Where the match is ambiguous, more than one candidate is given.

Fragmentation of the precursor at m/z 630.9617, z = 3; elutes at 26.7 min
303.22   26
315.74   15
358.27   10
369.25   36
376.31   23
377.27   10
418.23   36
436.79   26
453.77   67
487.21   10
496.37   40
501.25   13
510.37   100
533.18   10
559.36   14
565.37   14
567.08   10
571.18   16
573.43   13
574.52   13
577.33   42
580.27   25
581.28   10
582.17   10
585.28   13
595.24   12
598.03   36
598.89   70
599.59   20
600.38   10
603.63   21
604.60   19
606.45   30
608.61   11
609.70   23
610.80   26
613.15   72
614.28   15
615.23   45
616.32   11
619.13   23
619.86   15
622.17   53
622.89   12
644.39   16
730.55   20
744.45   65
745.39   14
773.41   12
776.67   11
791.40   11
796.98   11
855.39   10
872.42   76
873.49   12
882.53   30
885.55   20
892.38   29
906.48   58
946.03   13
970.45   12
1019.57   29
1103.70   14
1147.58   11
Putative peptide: [TMT6plex]-TSPEM[Oxidation]DIQNPDDGAR - almost certain
Modified residues: a TMT 6/10/11-plex tag on the N-terminus and oxidation on M5; Calculated monoisotopic mass: 1889.8628 Da; Precursor mass error: +0.2 ppm; Bond coverage: 9 of 14; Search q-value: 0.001; Protein's organism: Homo sapiens; Observed mass: 1889.863 Da
Peak assignments:
| m/z | ion |
|---|---|
| 303.22 | y3 |
| 315.74 | y6 2+ |
| 418.23 | y4 |
| 436.79 | y8 2+ |
| 501.25 | b7-H2O 2+ |
| 510.37 | b7 2+ |
| 533.18 | y5 |
| 565.37 | b8-H2O 2+ |
| 574.52 | b8 2+ |
| 644.39 | b4 |
| 744.45 | y7 |
| 745.39 | y7 M+1 |
| 773.41 | b5-H2O |
| 791.40 | b5 |
| 855.39 | y8-NH3 |
| 872.42 | y8 |
| 873.49 | y8 M+1 |
| 906.48 | b6 |
| 1019.57 | b7 |
| 1147.58 | b8 |

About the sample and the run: The sample originates from Homo sapiens. Digestion of the proteins employed trypsin. Instrument: Orbitrap Fusion Lumos; fragmentation: CID. Fragment m/z values are accurate only to about 0.5.